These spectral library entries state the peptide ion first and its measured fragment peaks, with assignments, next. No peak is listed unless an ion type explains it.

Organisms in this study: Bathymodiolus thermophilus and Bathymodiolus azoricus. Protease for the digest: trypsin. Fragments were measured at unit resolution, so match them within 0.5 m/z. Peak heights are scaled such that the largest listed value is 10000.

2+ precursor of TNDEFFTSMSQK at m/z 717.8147
331.24|1316 b3
362.28|1997 y3
460.23|1378 b4
493.23|2646 y4
580.23|3281 y5
590.27|1378 b5-NH3
607.23|1632 b5
681.31|6641 y6
682.46|1981 y6 isotope
709.11|10000 precursor-H2O^2
754.20|2805 b6
755.36|1030 b6 isotope
828.35|8511 y7
829.48|3169 y7 isotope
855.39|1284 b7
942.33|1125 b8
975.51|5010 y8
976.44|2440 y8 isotope
1055.38|983 b9-H2O
1104.53|2313 y9
1105.51|1252 y9 isotope
1219.47|2883 y10
1220.55|2124 y10 isotope
1288.52|983 b11
Confidence: 0.99